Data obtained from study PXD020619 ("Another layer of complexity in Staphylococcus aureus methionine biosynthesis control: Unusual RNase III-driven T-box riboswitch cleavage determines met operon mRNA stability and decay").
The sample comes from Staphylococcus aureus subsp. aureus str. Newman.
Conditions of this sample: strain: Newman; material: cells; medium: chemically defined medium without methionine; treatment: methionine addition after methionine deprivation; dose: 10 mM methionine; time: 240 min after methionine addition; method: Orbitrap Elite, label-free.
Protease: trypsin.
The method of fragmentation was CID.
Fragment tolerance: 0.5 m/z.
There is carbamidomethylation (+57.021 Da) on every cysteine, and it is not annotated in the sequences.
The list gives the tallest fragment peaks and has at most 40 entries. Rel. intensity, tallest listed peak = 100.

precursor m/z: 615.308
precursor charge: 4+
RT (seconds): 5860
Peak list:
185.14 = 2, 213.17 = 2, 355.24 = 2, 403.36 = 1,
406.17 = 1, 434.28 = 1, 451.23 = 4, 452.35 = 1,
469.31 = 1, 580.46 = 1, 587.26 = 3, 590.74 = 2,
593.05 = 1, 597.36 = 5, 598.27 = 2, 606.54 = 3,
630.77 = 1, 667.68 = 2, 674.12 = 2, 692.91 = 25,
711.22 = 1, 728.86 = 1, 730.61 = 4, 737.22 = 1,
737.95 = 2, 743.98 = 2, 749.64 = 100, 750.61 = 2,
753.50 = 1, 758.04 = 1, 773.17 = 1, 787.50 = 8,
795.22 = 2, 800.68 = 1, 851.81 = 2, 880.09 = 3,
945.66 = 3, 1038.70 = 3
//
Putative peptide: VIGIGEMGLDYHWDKSPADVQK (0.99)
Monoisotopic mass: 2457.1998 Da
Measured neutral mass: 2457.203 Da
Annotation:
y13^2+ 795.22
y15^2+ 880.09
y16^2+ 945.66
y18^2+ 1038.70
y18^3+ 692.91
y19^3+ 730.61
y20^3+ 749.64
b2 213.17
a4 355.24